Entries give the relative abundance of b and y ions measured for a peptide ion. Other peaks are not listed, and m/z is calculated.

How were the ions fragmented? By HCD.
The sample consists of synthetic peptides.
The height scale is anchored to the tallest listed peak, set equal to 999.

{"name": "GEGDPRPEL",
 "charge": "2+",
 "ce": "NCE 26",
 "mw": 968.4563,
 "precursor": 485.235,
 "Mz": [132.102, 187.071, 244.093, 306.179, 358.197, 359.120, 514.298, 611.351, 726.378, 783.400, 838.369],
 "rel_int": [30, 320, 60, 40, 40, 110, 20, 999, 20, 260, 20],
 "ann": ["y1", "b2", "b3", "y5++", "y3", "b4", "y4", "y5", "y6", "y7", "b8"]}

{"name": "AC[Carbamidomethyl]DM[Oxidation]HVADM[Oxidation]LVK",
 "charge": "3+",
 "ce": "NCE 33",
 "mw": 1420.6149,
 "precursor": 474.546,
 "Mz": [147.113, 232.075, 246.181, 347.102, 359.265, 458.668, 464.750, 538.267, 595.781, 621.328, 631.196, 675.796, 692.365, 730.265, 791.433, 928.492, 1063.364],
 "rel_int": [819, 460, 430, 90, 150, 170, 480, 260, 450, 270, 250, 390, 999, 50, 529, 240, 90],
 "ann": ["y1", "b2", "y2", "b3", "y3", "b8++", "y8++", "y9++", "y10++", "y5", "b5", "y11++", "y6", "b6", "y7", "y8", "b9"]}

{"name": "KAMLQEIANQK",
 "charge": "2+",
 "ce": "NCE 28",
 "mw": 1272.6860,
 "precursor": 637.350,
 "Mz": [147.113, 200.139, 275.171, 331.180, 351.186, 389.214, 415.722, 444.264, 460.251, 500.268, 564.298, 572.323, 573.336, 701.365, 702.378, 814.449, 830.437, 885.486, 943.521, 999.529, 1074.561, 1127.588, 1145.598],
 "rel_int": [448, 344, 276, 344, 34, 568, 34, 465, 775, 103, 155, 224, 568, 500, 723, 603, 896, 586, 740, 413, 999, 293, 999],
 "ann": ["y1", "b2", "y2", "b3", "b6++", "y3", "y7++", "b4", "y4", "b9++", "b10++", "b5", "y5", "b6", "y6", "b7", "y7", "b8", "y8", "b9", "y9", "b10", "y10"]}

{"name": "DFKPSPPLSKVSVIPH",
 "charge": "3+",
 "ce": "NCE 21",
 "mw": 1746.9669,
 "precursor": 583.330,
 "Mz": [156.077, 253.130, 263.103, 326.195, 366.214, 385.198, 390.242, 391.198, 433.758, 465.282, 549.303, 552.314, 575.282, 587.353, 598.837, 630.869, 642.353, 651.382, 679.396, 691.888, 743.443, 748.430, 796.956, 882.472],
 "rel_int": [146, 333, 27, 13, 27, 13, 27, 80, 40, 27, 80, 107, 40, 186, 160, 27, 27, 93, 999, 40, 40, 200, 53, 53],
 "ann": ["y1", "y2", "b2", "y6++", "y3", "b7++", "y7++", "b3", "y8++", "y4", "b10++", "y5", "b5", "y11++", "b11++", "y12++", "b12++", "y6", "y13++", "b13++", "y14++", "b14++", "b15++", "b8"]}